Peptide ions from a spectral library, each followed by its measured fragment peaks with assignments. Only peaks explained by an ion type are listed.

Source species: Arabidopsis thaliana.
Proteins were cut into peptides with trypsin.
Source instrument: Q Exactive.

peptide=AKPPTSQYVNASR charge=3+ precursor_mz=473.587
136.0760 | 821 [immonium Y]
158.0930 | 158 [y1-NH3]
175.1200 | 489 [y1]
183.1130 | 109 [b2-NH3]
186.0880 | 124 [int. NA]
200.1400 | 284 [b2]
245.1260 | 97 [y2-NH3]
262.1520 | 533 [y2]
296.1620 | 114 [int. PPT]
333.1900 | 178 [y3]
447.2330 | 1000 [y4]
511.2530 | 226 [int. PPTSQ]
546.3010 | 530 [y5]
561.7850 | 117 [y10^2+]
601.8000 | 95 [y11-NH3^2+]
610.3100 | 399 [y11^2+]
674.3130 | 161 [int. PPTSQY]
693.3600 | 119 [b7-NH3]
709.3660 | 453 [y6]
820.4030 | 80 [y7-NH3]
873.4490 | 140 [b8]
924.4610 | 150 [y8]
1025.5070 | 119 [y9]
1122.5620 | 148 [y10]
Assignment confidence: near certain

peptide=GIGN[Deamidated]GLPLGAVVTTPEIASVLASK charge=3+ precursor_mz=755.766
129.1030 | 142 [y1-H2O]
130.0870 | 73 [y1-NH3]
143.1190 | 659 [a2]
147.1140 | 82 [y1]
171.1140 | 268 [b2]
183.1510 | 107 [int. LP-CO]
199.1090 | 125 [int. TP]
211.1460 | 65 [int. LP]
227.1040 | 304 [int. PE]
228.1360 | 145 [b3]
234.1460 | 114 [y2]
268.1680 | 86 [int. GLP]
305.1850 | 116 [y3]
315.1680 | 142 [a4]
327.2060 | 62 [int. GAVV]
339.2060 | 242 [int. PLGA]
340.1870 | 158 [int. PEI]
343.1640 | 102 [b4]
400.1850 | 77 [b5]
411.2260 | 158 [int. PEIA]
418.2680 | 196 [y4]
438.2760 | 310 [int. PLGAV]
485.2750 | 165 [a6]
495.2580 | 346 [b6-H2O]
507.7980 | 435 [y10^2+]
513.2730 | 109 [b6]
517.3390 | 68 [y5]
537.3440 | 200 [int. PLGAVV]
604.3700 | 214 [y6]
675.4090 | 308 [y7]
723.4100 | 76 [b8]
780.4300 | 154 [b9]
788.4930 | 302 [y8]
833.4640 | 121 [b10-H2O]
851.4700 | 221 [b10]
917.5390 | 164 [y9]
932.5320 | 74 [b11-H2O]
950.5410 | 151 [b11]
1014.5900 | 1000 [y10]
1115.6410 | 160 [y11]
1216.6840 | 248 [y12]
1315.7550 | 115 [y13]
Assignment confidence: near certain